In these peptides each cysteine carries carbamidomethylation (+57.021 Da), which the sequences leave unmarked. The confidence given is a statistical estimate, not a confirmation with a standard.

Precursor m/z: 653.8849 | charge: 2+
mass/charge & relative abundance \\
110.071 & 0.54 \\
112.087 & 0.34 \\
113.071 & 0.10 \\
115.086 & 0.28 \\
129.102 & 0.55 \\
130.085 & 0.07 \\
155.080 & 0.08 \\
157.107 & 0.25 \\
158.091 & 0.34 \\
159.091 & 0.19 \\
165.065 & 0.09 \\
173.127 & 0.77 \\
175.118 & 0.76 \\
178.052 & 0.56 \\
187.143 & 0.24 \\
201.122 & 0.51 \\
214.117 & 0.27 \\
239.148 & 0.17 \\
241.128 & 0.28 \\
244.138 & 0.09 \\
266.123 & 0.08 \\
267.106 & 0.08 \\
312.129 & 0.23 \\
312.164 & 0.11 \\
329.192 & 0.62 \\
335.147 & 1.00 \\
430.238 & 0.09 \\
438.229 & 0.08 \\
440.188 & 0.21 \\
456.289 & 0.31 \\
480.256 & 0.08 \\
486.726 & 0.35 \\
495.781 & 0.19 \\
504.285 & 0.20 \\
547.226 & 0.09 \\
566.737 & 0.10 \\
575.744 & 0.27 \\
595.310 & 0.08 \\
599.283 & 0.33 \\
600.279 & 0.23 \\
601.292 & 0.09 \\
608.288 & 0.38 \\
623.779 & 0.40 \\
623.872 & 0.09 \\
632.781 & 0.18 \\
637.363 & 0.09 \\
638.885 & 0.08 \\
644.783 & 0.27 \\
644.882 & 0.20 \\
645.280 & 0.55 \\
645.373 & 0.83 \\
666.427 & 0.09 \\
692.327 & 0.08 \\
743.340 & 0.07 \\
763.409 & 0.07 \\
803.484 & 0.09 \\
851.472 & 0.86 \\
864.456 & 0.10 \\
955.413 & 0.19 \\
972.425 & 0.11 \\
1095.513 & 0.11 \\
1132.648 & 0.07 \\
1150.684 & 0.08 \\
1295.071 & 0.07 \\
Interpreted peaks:
  175.118 y1 +R
  504.285 y5
  851.472 y8 +PLH
  201.122 b2 +SL
  456.289 b4 +VR
  666.427 b6 +PL
  803.484 b7 +H
  1132.648 b11
  157.107 y1-H2O
  158.091 y1-NH3
  495.781 y9-NH3++
  173.127 a2
  644.882 prec-H2O++
  645.373 prec-NH3++
  110.071 imm. H
  112.087 imm. R-NH3
Best match: SLVRPLHSKGGR
Match confidence: 0.90
Other possibilities: none close
Mods: none | Elemental formula: C56H99N21O15 | Monoisotopic mass: 1305.7630 Da | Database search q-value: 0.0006 | From protein: Large ribosomal subunit protein uL2 (rplB, Q9L0D7) | Protein's organism: Streptomyces coelicolor | Stretches of unproven order: S1-L2, V3-R4, P5-L6, S8-G11

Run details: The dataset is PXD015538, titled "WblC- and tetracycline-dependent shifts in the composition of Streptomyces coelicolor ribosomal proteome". Derived from Streptomyces coelicolor A3(2). Experimental condition: strain: A3(2); material: 70S ribosome fraction; genotype: wild type; treatment: untreated. enzyme=trypsin. Instrument: Q Exactive (fragmentation by HCD).